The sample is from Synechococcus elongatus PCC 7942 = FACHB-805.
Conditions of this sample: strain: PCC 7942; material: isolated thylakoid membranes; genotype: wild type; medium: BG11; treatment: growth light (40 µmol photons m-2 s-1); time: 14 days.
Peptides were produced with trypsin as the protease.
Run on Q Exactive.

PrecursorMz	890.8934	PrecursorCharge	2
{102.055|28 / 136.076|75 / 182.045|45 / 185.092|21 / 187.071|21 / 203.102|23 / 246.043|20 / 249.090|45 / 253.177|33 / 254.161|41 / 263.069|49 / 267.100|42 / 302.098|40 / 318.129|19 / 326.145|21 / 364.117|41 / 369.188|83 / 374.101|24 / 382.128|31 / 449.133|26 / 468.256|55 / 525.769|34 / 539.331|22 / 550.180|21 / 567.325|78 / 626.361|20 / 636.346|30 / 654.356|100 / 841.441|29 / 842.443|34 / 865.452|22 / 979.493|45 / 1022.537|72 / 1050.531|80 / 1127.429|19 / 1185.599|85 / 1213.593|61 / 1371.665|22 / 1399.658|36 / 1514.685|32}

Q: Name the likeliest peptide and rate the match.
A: RPDVVSPGGNAYGEDM(+15.99)T (prob. 0.99)

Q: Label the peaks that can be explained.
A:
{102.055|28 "y1-H2O" / 136.076|75 "imm(Y)" / 182.045|45 "?" / 185.092|21 "internal SP" / 187.071|21 "internal GE" / 203.102|23 "y2-CH4SO" / 246.043|20 "?" / 249.090|45 "y2-H2O" / 253.177|33 "?" / 254.161|41 "b2" / 263.069|49 "internal DM(+15.99)" / 267.100|42 "y2" / 302.098|40 "internal GED" / 318.129|19 "y3-CH4SO" / 326.145|21 "internal PGGN" / 364.117|41 "y3-H2O" / 369.188|83 "b3" / 374.101|24 "?" / 382.128|31 "y3" / 449.133|26 "internal GEDM(+15.99)" / 468.256|55 "b4" / 525.769|34 "b11^2+" / 539.331|22 "a5" / 550.180|21 "y5-H2O" / 567.325|78 "b5" / 626.361|20 "a6" / 636.346|30 "b6-H2O" / 654.356|100 "b6" / 841.441|29 "?" / 842.443|34 "?" / 865.452|22 "b9" / 979.493|45 "b10" / 1022.537|72 "a11" / 1050.531|80 "b11" / 1127.429|19 "y11" / 1185.599|85 "a12" / 1213.593|61 "b12" / 1371.665|22 "a14" / 1399.658|36 "b14" / 1514.685|32 "b15"}

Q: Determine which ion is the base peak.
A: m/z 654.356 is identified as b6, representing the first 6 residues (RPDVVS), charge 1+.

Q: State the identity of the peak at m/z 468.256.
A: m/z 468.256 is due to b4, that is, the first 4 residues (RPDV), charge 1+.

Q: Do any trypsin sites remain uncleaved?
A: Zero.